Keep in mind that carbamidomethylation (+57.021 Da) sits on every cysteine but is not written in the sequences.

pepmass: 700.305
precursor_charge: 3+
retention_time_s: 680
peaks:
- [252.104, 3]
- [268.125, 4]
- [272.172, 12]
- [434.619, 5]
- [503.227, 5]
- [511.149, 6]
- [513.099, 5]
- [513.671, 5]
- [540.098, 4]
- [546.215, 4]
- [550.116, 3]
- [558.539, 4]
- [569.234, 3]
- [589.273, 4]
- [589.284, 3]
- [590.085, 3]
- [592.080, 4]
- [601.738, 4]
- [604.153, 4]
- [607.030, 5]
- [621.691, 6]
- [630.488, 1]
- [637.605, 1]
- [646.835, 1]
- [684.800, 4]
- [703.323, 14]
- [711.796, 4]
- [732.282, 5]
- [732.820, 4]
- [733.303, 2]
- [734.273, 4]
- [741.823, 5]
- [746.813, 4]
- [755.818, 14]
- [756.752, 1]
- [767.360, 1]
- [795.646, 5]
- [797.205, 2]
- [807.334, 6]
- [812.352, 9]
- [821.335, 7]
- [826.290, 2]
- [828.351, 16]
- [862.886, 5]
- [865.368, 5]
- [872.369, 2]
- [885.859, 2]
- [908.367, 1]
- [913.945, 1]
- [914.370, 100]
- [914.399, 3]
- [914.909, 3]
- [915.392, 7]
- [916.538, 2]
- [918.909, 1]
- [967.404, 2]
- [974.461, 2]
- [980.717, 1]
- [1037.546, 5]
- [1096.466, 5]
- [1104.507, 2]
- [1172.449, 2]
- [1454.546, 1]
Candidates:
- GDTTTYDRGEYHNMADPR [90%]
Modified residues: none | Molecular formula: C86H127N27O33S | Calculated monoisotopic mass: 2097.8810 Da | Explained intensity: 50% | Backbone bonds with an ion: 8 of 17 | Observed mass: 2097.893 Da
Fragment assignments: 914.370 -> b16²⁺, 703.323 -> y6, 755.818 -> b13²⁺, 272.172 -> y2, 812.352 -> y13²⁺, 821.335 -> b14²⁺, 1096.466 -> b10, 862.886 -> y14²⁺, 589.273 -> y5, 746.813 -> b13-H2O²⁺, 546.215 -> internal YHNM, 967.404 -> b9

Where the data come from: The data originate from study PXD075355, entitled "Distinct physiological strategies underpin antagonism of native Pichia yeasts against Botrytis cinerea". Organisms in this study: Pichia kudriavzevii and Pichia kluyveri. Experimental condition: material: cells from culture; treatment: mono-culture. Protease: trypsin. For these measurements the instrument was timsTOF Pro.